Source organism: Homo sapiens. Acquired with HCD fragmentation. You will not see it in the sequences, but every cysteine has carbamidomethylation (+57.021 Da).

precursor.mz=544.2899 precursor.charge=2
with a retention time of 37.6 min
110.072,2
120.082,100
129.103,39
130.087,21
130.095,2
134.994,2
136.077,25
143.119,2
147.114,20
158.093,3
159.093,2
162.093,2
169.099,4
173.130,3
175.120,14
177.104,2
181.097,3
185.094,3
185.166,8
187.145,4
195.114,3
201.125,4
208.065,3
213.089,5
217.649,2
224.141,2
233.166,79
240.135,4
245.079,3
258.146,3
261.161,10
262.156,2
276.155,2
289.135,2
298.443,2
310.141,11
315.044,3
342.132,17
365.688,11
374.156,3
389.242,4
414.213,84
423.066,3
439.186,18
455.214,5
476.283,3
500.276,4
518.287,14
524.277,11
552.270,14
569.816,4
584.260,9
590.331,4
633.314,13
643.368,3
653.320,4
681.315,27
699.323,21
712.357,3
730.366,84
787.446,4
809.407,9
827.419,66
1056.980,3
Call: FLPPDELEK, probability 0.99
PTMs: none
Formula: C51H78N10O16
Theoretical neutral mass: 1086.5597 Da
Backbone bonds with an ion: 7 of 8
Neutral mass: 1086.565 Da
Explained peaks: imm(F) 120.082; y1-H2O 129.103; y1-NH3 130.087; y1 147.114; internal-PD-CO 185.094; internal-PP 195.114; internal-PD 213.089; a2 233.166; internal-DE 245.079; y2-H2O 258.146; b2 261.161; y2 276.155; internal-PPD 310.141; internal-PDE 342.132; y6++ 365.688; y3 389.242; y7++ 414.213; internal-PPDE 439.186; internal-PDEL 455.214; y4-H2O 500.276; y4 518.287; internal-PPDEL 552.270; internal-PDELE 584.260; y5 633.314; internal-PPDELE 681.315; y6-H2O 712.357; y6 730.366; y7-H2O 809.407; y7 827.419